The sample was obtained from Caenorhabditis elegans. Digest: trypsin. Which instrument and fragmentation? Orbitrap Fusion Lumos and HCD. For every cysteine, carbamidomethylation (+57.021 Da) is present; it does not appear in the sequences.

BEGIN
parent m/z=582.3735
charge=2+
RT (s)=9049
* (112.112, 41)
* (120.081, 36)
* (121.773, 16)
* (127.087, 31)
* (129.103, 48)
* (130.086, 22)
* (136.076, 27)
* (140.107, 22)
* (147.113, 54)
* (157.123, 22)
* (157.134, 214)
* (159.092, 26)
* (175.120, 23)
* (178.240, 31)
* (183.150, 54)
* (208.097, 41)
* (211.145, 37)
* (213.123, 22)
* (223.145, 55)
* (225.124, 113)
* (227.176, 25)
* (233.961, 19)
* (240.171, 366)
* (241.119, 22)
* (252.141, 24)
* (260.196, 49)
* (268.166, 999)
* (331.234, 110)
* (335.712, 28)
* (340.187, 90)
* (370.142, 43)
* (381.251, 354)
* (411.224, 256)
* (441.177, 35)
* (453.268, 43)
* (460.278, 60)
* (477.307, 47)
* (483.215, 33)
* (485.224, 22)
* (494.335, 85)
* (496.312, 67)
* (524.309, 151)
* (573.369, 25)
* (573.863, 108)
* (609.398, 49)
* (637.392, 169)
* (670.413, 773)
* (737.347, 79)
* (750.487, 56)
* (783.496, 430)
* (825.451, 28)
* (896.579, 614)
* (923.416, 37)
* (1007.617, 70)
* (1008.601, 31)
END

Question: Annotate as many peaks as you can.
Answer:
y1 +K	147.113
y2 +I	260.196
y3 +A	331.234
y4 +E	460.278
y6 +PL	670.413
y6^2	335.712
y7 +L	783.496
y8 +I	896.579
b1 +(+26.02)-L	140.107
b2 +Q	268.166
b3 +I	381.251
b4 +L	494.335
y1-18	129.103
y1-17	130.086
y9-17	1007.617
b4-17	477.307
a1	112.112
a2	240.171
parent-17^2	573.863
int LP-28	183.150
int LP	211.145
int IL	227.176
int PLE	340.187
int PLEA	411.224
int LPLE	453.268
int PLEAI	524.309

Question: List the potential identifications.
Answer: (+26.02)-LQILPLEAIK
How sure: high, 90%

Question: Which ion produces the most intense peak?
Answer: At m/z 268.166: b2, corresponding to the first 2 residues (LQ), charge 1+.

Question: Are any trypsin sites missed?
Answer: The peptide contains none.

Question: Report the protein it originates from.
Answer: F-ATPase gamma subunit (CELE_Y69A2AR.18, Q95XJ0), residues 203 to 212.

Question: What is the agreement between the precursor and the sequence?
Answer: Expected m/z 582.3735; deviation -0.1 ppm.